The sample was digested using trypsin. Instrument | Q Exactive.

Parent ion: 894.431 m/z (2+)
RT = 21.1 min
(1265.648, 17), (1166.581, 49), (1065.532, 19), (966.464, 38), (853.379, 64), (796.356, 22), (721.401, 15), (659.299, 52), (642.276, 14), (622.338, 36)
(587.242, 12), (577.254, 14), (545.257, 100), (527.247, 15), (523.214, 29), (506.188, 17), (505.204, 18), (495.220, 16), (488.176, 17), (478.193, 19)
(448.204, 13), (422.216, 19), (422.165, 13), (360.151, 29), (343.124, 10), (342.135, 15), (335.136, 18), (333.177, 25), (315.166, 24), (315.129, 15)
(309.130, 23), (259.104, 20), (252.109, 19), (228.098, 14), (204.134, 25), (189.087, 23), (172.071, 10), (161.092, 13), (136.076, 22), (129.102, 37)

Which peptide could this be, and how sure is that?
1) TSGNYVTVIGHNPDEGK - 0.99

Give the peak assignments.
204.134	y2
333.177	y3
448.204	y4
545.257	y5
659.299	y6
796.356	y7
853.379	y8
966.464	y9
1065.532	y10
1166.581	y11
1265.648	y12
189.087	b2
360.151	b4
523.214	b5
129.102	y1-H2O
315.166	y3-H2O
527.247	y5-H2O
642.276	y6-NH3
228.098	b3-H2O
343.124	b4-NH3
505.204	b5-H2O
506.188	b5-NH3
161.092	a2
495.220	a5
172.071	int(GN)
252.109	int(HN)
259.104	int(SGN)
309.130	int(GHN)
335.136	int(GNY)
422.165	int(SGNY)
422.216	int(IGHN)
136.076	imm. Y